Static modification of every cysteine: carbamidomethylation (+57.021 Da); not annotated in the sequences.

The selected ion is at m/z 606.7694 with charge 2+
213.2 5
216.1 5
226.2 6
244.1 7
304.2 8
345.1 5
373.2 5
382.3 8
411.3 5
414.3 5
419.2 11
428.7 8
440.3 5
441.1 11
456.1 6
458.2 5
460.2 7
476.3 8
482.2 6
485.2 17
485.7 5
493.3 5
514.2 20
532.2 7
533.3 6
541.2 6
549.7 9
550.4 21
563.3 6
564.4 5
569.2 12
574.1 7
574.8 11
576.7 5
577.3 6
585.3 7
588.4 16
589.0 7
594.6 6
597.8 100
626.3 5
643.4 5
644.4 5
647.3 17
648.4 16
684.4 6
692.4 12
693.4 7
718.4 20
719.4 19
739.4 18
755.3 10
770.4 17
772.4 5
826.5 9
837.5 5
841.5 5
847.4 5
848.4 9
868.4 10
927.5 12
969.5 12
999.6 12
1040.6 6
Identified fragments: {"441.1": "y3", "569.2": "y4", "739.4": "y6", "868.4": "y7", "969.5": "y8", "485.2": "y8²⁺", "244.1": "b2", "345.1": "b3", "772.4": "b7", "476.3": "y8-H2O²⁺", "226.2": "b2-H2O", "456.1": "b4-H2O", "626.3": "b6-H2O", "755.3": "b7-NH3", "216.1": "a2", "597.8": "precursor-H2O²⁺"}
Likeliest peptide: GWTEGLQM(+15.99)M(+15.99)K (0.99)
Modified residues: oxidation on M8 and oxidation on M9 | Molecular formula: C51H81N13O17S2 | Calculated monoisotopic mass: 1211.5315 Da | Precursor error: -6.0 ppm | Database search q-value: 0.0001 | Taxon: Prymnesium parvum | Measured neutral mass: 1211.524 Da | Residues whose order the peaks leave open: G1-W2, G5-L6, M8-K10

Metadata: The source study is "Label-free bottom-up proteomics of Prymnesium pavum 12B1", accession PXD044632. Taxon: Prymnesium parvum. Recorded for this sample: strain: 12B1; material: lyophilized cell pellet; extract: tryptic peptides (urea/SDS lysate). Cleaved with trypsin. Fragmentation: CID; instrument: Orbitrap Fusion. Fragments were measured at unit resolution, so match them within 0.5 m/z.